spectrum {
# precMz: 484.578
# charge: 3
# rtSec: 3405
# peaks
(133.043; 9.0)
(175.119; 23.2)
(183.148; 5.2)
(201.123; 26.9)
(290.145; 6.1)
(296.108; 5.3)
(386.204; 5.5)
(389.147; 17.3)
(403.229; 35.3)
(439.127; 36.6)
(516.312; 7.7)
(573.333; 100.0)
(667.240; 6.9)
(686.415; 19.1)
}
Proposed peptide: DIC(+57.02)YDVLGLLDR
Confidence: 99%
PTMs: carbamidomethylation on C3
Elemental formula: C63H102N16O21S
Monoisotopic mass: 1450.7126 Da
Intensity explained: 97%
Bond coverage: 8 of 11
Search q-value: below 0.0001
Neutral mass: 1450.712 Da
Order not fixed by the main ion series: D1-C3, Y4-D5
Interpreted peaks:
133.043: imm C(cam)
175.119: y1
201.123: a2
290.145: y2
386.204: y3-NH3
389.147: b3
403.229: y3
439.127: internal C(+57.02)YD
516.312: y4
573.333: y5
667.240: b5
686.415: y6

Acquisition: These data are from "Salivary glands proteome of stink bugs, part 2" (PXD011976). The sample was obtained from Nezara viridula. Recorded for this sample: material: salivary glands; sex and stage: mature female; extract: soluble protein extract, trypsin digest. enzyme=trypsin. Mass spectrometer used: Q Exactive Plus.